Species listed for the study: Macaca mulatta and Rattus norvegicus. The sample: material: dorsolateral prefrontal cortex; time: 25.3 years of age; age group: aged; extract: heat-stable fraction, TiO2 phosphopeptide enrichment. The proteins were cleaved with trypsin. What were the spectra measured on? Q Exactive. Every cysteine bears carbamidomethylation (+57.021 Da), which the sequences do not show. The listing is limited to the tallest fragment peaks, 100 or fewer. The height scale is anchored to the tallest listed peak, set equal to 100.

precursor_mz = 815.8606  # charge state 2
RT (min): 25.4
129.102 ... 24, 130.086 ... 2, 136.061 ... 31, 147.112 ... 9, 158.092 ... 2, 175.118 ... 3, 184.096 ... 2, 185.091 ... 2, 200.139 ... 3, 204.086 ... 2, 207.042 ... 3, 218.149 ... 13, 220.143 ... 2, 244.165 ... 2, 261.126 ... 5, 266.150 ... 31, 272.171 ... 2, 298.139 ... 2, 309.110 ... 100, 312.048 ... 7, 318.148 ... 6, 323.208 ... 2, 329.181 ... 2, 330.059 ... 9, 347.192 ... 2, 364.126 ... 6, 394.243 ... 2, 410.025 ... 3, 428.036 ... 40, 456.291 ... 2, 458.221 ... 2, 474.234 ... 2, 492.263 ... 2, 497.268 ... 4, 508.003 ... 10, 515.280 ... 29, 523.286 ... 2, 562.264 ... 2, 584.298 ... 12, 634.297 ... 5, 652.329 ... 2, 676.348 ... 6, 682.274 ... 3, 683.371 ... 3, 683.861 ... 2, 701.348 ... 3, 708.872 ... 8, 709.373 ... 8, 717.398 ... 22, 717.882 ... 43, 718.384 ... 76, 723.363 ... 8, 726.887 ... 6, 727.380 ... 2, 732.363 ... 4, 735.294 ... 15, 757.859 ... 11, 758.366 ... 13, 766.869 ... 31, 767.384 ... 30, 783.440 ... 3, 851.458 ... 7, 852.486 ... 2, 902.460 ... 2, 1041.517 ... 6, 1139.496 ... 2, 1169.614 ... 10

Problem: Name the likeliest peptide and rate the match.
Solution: S[+79.9663]PVKEEAKS[+79.9663]PAEAK
Conf.: very strong, 99%
Lower-ranked matches: none

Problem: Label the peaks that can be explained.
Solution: 147.11 (y1); 218.15 (y2); 347.19 (y3); 515.28 (y5); 682.27 (y6); 1139.50 (y10); 634.30 (y11^2); 732.36 (y13^2); 364.13 (b3); 129.10 (y1-H2O); 130.09 (y1-NH3); 200.14 (y2-H2O); 329.18 (y3-H2O); 497.27 (y5-H2O); 584.30 (y6-H3PO4); 783.44 (y8-H3PO4); 1041.52 (y10-H3PO4); 1169.61 (y11-H3PO4); 683.37 (y13-H3PO4^2); 266.15 (b3-H3PO4); 394.24 (b4-H3PO4); 523.29 (b5-H3PO4); 652.33 (b6-H3PO4); 723.36 (b7-H3PO4); 851.46 (b8-H3PO4); 766.87 (prec-H3PO4^2); 298.14 (internal PAE); 458.22 (internal KEEA)

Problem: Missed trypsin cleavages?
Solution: missed=2; after K4 and K8.

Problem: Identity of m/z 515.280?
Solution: m/z 515.280 is assigned as y5, that is, the last 5 residues (PAEAK), charge 1+.

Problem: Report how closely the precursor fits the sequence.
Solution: The calculated value is m/z 815.8599, and the resulting error is +0.9 ppm.